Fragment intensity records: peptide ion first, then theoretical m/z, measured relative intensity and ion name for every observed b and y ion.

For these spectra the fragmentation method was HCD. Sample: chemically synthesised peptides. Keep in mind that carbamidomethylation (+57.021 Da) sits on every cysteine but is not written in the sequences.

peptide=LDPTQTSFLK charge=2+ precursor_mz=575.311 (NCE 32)
147.113	80	y1
229.118	140	b2
260.197	40	y2
407.265	30	y3
412.729	10	y7++
461.256	999	y8++
494.297	60	y4
518.769	30	y9++
595.345	130	y5
723.404	250	y6
824.451	360	y7
921.504	450	y8
1036.531	70	y9

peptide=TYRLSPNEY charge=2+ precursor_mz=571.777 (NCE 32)
182.081	569	y1
265.118	50	b2
311.124	30	y2
311.171	40	b5++
359.698	140	b6++
416.719	70	b7++
421.219	270	b3
425.167	20	y3
481.241	120	b8++
522.219	140	y4
534.303	130	b4
609.251	20	y5
621.336	999	b5
718.388	20	b6
832.431	749	b7
878.437	60	y7
961.474	370	b8
1041.500	10	y8

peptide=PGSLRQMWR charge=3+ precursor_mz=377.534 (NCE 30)
155.081	20	b2
175.119	150	y1
361.198	30	y2
445.245	20	y6++
488.761	100	y7++
492.239	40	y3
517.272	999	y8++
620.297	60	y4

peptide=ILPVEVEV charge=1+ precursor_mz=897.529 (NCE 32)
227.175	300	b2
247.129	140	y2
324.228	270	b3
346.197	40	y3
423.297	100	b4
475.240	130	y4
552.339	310	b5
574.308	20	y5
651.408	200	b6
671.361	999	y6
780.450	50	b7
784.445	60	y7

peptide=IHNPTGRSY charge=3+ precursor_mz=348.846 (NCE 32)
182.081	30	y1
251.150	420	b2
269.113	90	y2
340.672	30	y6++
365.193	380	b3
425.214	20	y3
462.246	10	b4
482.236	999	y4
583.283	210	y5
680.336	60	y6
794.379	20	y7

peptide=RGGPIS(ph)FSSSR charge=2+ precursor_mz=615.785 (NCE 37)
175.119	999	y1
214.130	160	b2
262.151	170	y2
271.151	200	b3
349.183	290	y3
436.215	170	y4
481.288	330	b5
583.283	410	y5

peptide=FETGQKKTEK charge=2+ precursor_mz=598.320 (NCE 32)
147.113	350	y1
276.155	60	y2
277.118	719	b2
377.203	180	y3
378.166	70	b3
409.740	80	y7++
460.264	939	y8++
505.298	190	y4
524.785	250	y9++
525.267	150	b9++
633.393	230	y5
691.341	40	b6
761.452	60	y6
818.473	440	y7
819.436	190	b7
919.521	999	y8
1048.563	170	y9
1049.526	180	b9

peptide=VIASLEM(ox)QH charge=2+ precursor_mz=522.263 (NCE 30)
156.077	50	y1
213.160	599	b2
284.135	50	y2
284.197	110	b3
337.152	50	y5++
371.229	40	b4
380.668	30	y6++
416.187	30	y7++
431.171	110	y3
472.729	30	y8++
560.213	160	y4
673.297	120	y5
760.329	310	y6
831.367	999	y7
944.451	50	y8

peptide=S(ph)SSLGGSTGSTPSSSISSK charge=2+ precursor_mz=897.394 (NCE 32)
147.113	50	y1
234.145	100	y2
255.038	110	b2
321.177	300	y3
342.070	160	b3
434.261	90	y4
521.293	110	y5
608.325	110	y6
613.299	10	y13++
670.320	20	y15++
695.357	50	y7
726.862	50	y16++
792.410	999	y8
893.457	250	y9
980.490	180	y10
1037.511	460	y11
1138.559	310	y12
1225.591	190	y13
1282.612	230	y14
1339.634	559	y15
1452.718	50	y16

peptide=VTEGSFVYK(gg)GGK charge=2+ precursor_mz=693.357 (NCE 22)
147.113	250	y1
201.123	220	b2
261.156	200	y3
387.187	190	b4
474.219	160	b5
503.294	190	y4
593.299	619	y10++
621.288	330	b6
643.822	450	y11++
666.357	999	y5
720.356	280	b7
765.425	849	y6
912.494	769	y7
999.526	330	y8
1056.547	719	y9
1125.557	220	b9
1185.590	450	y10

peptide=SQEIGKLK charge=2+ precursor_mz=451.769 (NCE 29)
147.113	130	y1
216.098	759	b2
260.197	130	y2
345.140	290	b3
388.292	50	y3
408.253	40	y7++
445.313	420	y4
458.225	20	b4
558.397	440	y5
687.440	999	y6
756.425	60	b7

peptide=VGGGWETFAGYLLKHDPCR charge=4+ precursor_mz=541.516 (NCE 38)
136.074	140	immonium Y
157.097	40	b2
175.119	90	y1
335.150	20	y2
342.648	80	y5++
406.695	40	y6++
432.202	999	y3
457.219	30	b5
463.237	40	y7++
519.779	60	y8++
547.229	110	y4
586.262	40	b6
601.311	30	y9++
629.822	110	y10++
665.340	120	y11++
684.288	290	y5
687.310	30	b7
738.874	40	y12++
789.398	40	y13++
812.383	190	y6
853.920	30	y14++
925.467	130	y7
1038.551	50	y8
1258.636	30	y10
1329.673	10	y11

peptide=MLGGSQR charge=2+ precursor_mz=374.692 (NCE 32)
175.119	150	y1
245.132	40	b2
303.178	10	y2
390.210	20	y3
447.231	60	y4
504.252	999	y5
617.337	320	y6